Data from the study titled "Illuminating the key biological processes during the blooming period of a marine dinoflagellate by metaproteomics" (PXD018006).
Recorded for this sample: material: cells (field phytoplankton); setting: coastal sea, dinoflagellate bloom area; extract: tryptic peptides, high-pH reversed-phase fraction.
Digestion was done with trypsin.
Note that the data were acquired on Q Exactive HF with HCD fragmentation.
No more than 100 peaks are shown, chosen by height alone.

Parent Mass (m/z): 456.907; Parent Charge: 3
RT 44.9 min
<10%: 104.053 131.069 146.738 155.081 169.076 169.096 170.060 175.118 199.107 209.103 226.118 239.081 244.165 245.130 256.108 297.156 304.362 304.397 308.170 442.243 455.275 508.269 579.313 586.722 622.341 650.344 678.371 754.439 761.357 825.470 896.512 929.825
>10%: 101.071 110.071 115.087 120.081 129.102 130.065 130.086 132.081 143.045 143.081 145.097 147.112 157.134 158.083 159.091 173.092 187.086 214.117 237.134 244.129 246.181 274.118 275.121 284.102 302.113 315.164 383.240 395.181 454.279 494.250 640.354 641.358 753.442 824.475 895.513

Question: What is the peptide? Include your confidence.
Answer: DWTAAAIWAHVK (98%)

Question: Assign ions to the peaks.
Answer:
147.112 y1
246.181 y2
383.240 y3
454.279 y4
640.354 y5
753.442 y6
824.475 y7
895.513 y8
302.113 b2
129.102 y1-H2O
130.086 y1-NH3
284.102 b2-H2O
274.118 a2
214.117 int(AAA)
226.118 int(TAA-H2O)
244.129 int(TAA)
308.170 int(AHV)
315.164 int(TAAA)
395.181 int(WAH)
442.243 int(AAIW)
494.250 int(WAHV)
508.269 int(IWAH)
110.071 immonium H
159.091 immonium W
245.130 int(TAA) iso1
275.121 a2 iso1
641.358 y5 iso1
754.439 y6 iso1
896.512 y8 iso1